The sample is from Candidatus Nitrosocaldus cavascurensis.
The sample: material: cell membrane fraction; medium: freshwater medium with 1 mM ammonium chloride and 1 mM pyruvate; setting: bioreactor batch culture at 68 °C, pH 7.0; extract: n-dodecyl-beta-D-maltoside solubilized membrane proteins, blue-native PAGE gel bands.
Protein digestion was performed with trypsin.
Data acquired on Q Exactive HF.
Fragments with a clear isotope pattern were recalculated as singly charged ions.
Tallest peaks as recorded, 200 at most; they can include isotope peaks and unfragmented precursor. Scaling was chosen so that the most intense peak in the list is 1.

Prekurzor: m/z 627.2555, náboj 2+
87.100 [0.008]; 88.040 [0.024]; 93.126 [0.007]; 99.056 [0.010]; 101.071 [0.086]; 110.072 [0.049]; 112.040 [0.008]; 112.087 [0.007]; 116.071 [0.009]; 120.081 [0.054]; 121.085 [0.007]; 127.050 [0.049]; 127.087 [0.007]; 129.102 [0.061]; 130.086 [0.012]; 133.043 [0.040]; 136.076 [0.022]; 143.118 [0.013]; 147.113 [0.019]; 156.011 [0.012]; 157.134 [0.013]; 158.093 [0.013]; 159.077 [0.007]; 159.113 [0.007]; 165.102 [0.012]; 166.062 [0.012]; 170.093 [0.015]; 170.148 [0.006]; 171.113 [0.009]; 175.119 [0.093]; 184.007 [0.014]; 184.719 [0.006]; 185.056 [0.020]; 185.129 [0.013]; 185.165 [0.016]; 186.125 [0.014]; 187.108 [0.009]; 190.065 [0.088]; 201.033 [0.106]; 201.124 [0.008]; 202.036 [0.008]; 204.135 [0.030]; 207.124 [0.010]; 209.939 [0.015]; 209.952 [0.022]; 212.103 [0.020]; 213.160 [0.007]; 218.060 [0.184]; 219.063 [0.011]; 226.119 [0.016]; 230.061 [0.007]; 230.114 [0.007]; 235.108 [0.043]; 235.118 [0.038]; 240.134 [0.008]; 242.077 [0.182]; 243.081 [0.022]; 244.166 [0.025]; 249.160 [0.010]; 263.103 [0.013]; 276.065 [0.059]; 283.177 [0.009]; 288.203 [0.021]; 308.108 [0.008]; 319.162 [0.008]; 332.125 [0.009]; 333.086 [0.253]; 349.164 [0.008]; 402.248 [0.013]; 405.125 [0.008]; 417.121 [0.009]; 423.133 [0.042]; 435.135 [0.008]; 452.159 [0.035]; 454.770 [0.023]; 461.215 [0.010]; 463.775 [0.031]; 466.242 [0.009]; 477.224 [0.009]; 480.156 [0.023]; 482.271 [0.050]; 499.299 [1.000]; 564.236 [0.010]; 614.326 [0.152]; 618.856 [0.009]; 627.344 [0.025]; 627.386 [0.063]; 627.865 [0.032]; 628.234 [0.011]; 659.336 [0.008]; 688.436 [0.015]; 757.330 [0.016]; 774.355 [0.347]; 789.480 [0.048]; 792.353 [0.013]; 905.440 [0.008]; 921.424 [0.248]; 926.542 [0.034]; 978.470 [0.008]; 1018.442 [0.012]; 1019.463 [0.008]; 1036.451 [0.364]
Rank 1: GC[Carbamidomethyl]DFC[Carbamidomethyl]DPNLR, probability 99%
Modified residues: carbamidomethylation on C2 and carbamidomethylation on C5 | Monoisotopic mass: 1252.4965 Da | Mass error: -0.0 ppm | Observed mass: 1252.496 Da | Stretches of unproven order: G1-C2
Peak assignments: 175.119 y1 +R | 288.203 y2 +L | 402.248 y3 +N | 499.299 y4 +P | 614.326 y5 +D | 774.355 y6 +C[Carbamidomethyl] | 921.424 y7 +F | 461.215 y7^2 | 1036.451 y8 +D | 218.060 b2 +GC[Carbamidomethyl] | 333.086 b3 +D | 480.156 b4 +F | 158.093 y1-NH3 | 482.271 y4-NH3 | 757.330 y6-NH3 | 1018.442 y8-H2O | 190.065 a2 | 452.159 a4 | 212.103 internal PN | 235.108 internal DF-CO | 263.103 internal DF | 276.065 internal C[Carbamidomethyl]D | 308.108 internal FC[Carbamidomethyl] | 423.133 internal C[Carbamidomethyl]DF | 88.040 immonium D | 112.087 immonium R-NH3 | 120.081 immonium F | 133.043 immonium C(cam) | 121.085 immonium F 13C | 219.063 b2 13C